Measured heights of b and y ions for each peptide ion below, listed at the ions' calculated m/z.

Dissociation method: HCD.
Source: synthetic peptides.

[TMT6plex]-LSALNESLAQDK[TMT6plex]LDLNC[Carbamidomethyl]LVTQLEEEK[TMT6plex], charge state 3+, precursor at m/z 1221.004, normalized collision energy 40
343.254 59 b1
376.276 100 y1
430.286 52 b2
501.323 66 b3
505.318 40 y2
614.407 52 b4
634.361 43 y3
728.450 28 b5
763.404 34 y4
857.493 37 b6
864.998 19 b12 2+
876.488 47 y5
921.540 16 b13 2+
944.525 41 b7
979.054 63 b14 2+
1004.546 18 y6
1057.609 27 b8
1092.617 22 b16 2+
1105.594 75 y7
1128.646 23 b9
1145.640 14 y15 2+
1172.633 15 b17 2+
1204.662 21 y8
1317.746 15 y9
1371.732 28 b11

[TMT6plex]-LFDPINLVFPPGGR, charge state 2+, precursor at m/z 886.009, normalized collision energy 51
175.119 22 y1
232.140 4 y2
289.162 4 y3
343.254 58 b1
386.215 17 y4
483.267 38 y5
490.323 23 b2
605.350 100 b3
630.336 9 y6
702.402 17 b4
729.404 3 y7
815.486 9 b5
842.488 2 y8
929.529 12 b6
956.531 1 y9
1166.668 5 y11

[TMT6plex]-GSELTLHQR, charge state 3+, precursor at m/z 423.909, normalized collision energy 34
175.119 28 y1
220.622 33 y3 2+
277.164 9 y4 2+
287.192 4 b1
303.178 28 y2
327.688 5 y5 2+
374.224 15 b2
384.230 3 y6 2+
440.236 71 y3
484.274 1 b7 2+
503.266 100 b3
548.303 1 b8 2+
553.320 36 y4
616.350 43 b4
654.368 30 y5
717.398 26 b5
767.452 4 y6
830.482 5 b6

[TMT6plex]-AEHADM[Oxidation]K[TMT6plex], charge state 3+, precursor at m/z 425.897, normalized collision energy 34
262.159 4 y2 2+
284.158 100 b3 2+
301.207 5 b1
319.673 22 y3 2+
355.191 3 y4 2+
376.276 25 y1
377.190 54 b5 2+
423.721 2 y5 2+
430.250 62 b2
450.708 4 b6 2+
523.311 10 y2
567.309 25 b3
638.338 13 y3
709.375 5 y4
753.373 4 b5